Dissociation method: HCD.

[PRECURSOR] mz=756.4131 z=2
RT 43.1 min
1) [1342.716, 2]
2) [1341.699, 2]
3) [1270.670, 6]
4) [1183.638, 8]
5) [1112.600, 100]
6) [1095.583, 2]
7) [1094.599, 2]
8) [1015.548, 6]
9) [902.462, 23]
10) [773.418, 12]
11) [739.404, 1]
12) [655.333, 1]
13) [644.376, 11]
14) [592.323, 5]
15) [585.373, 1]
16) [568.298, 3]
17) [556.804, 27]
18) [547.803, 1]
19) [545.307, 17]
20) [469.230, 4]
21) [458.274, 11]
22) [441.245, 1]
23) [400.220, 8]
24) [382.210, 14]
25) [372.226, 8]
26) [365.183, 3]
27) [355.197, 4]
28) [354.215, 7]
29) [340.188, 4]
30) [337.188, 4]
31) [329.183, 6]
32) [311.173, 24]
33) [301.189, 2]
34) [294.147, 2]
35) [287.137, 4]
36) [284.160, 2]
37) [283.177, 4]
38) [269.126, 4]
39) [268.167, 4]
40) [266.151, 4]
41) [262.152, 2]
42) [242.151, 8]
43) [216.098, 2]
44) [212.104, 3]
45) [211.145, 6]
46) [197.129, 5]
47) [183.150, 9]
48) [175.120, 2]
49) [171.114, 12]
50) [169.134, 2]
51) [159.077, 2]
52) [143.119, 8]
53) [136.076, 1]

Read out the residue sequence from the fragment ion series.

Taking the precursor at m/z 756.4131 with its charge of 2+, we get a neutral mass of 1510.812 Da.

Take water plus a proton (19.018) as the start and read the y series from the C-terminus:
y1 175.120: +156.102 = R
y2 262.152: +87.032 = S
y4 458.274: +196.122 = a gap that may be P + V (this step gives no order)
y5 545.307: +87.033 = S
y6 644.376: +99.069 = V
y7 773.418: +129.042 = E
y8 902.462: +129.044 = E
y9 1015.548: +113.086 = L/I
y10 1112.600: +97.052 = P
y11 1183.638: +71.038 = A
y12 1270.670: +87.032 = S
y13 1341.699: +71.029 = A
From the final y ion to the full peptide (MH+): 170.12 = a gap that may be A + V, or G + L/I (this step gives no order)

The b series is read from the N-terminus and starts from a proton (1.007):
b2 171.114: +170.107 = a gap that may be A + V, or G + L/I (this step gives no order)
b3 242.151: +71.037 = A
b4 329.183: +87.032 = S
b5 400.220: +71.037 = A
b(n) 739.404: +339.184 = a gap that this step does not resolve

The steps fix <gap 170.107>ASAPLEEVS<gap 196.122>SR, where a mass stands for residues that they leave open. L stands for leucine or isoleucine, which have the same mass.

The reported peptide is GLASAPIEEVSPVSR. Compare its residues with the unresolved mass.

170.107 Da is GL, whose residues add up to 170.106.
196.122 Da is PV, whose residues add up to 196.121.
Total: 1510.799 Da calculated, 1510.812 Da from the precursor.

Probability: 99%
Peaks accounted for: 1112.60 = y10; 556.80 = y10²⁺; 311.17 = b4-H2O; 902.46 = y8; 545.31 = y5; 382.21 = b5-H2O; 773.42 = y7; 171.11 = b2; 458.27 = y4; 644.38 = y6; 183.15 = internal PI-CO; 242.15 = b3; 1183.64 = y11; 400.22 = b5; 372.23 = a5; 143.12 = a2; 1270.67 = y12; 329.18 = b4; 1015.55 = y9; 211.15 = internal PI; 592.32 = y11²⁺; 197.13 = internal PV; 266.15 = internal VSP-H2O; 469.23 = internal PIEE; 340.19 = internal PIE; 568.30 = internal PIEEV; 284.16 = internal VSP; 159.08 = internal AS; 175.12 = y1; 301.19 = a4; 262.15 = y2; 1341.70 = y13; 169.13 = internal PV-CO; 1094.60 = y10-H2O; 1095.58 = y10-NH3; 547.80 = y10-H2O²⁺; 655.33 = internal PIEEVS; 739.40 = b8; 441.25 = y4-NH3